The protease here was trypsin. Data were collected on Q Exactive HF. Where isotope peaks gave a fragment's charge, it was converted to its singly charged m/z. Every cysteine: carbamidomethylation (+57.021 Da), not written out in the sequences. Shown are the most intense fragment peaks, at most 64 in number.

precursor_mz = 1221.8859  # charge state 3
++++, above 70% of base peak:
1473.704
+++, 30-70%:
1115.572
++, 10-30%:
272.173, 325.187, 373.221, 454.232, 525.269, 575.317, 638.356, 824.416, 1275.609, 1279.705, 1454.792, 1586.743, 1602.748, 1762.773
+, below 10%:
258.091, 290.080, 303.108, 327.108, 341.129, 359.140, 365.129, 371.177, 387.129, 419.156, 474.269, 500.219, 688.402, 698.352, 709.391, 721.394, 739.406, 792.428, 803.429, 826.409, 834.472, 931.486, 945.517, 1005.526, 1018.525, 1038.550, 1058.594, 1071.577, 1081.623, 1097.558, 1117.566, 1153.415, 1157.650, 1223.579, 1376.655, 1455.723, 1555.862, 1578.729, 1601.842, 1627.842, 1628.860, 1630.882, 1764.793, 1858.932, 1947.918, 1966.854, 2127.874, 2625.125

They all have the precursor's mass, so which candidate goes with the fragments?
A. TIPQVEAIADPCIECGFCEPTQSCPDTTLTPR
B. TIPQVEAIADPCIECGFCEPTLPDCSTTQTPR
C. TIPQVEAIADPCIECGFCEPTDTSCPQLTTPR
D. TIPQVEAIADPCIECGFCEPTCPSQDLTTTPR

D, i.e. TIPQVEAIADPCIECGFCEPTCPSQDLTTTPR. b and y ions matched to peaks: 12 for A, 10 for B, 11 for C and 17 for D.

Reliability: 99%
Fragment assignments:
ion	m/z
internal PC	258.091
y2	272.173
internal EC	290.080
internal PQV	325.187
internal PTC-H2O	341.129
internal PTC	359.140
internal CGF	365.129
internal PCI	371.177
y3	373.221
internal PQVE	454.232
y4	474.269
internal PCIE	500.219
internal PQVEA	525.269
y5	575.317
internal PQVEAI	638.356
y6	688.402
b7-H2O	721.394
b7	739.406
y7	803.429
b8-H2O	834.472
y8	931.486
y9	1018.525
b10	1038.550
y10-H2O	1097.558
y10	1115.572
y11	1275.609
y12	1376.655
y13	1473.704
y14	1602.748
y15	1762.773
y17	1966.854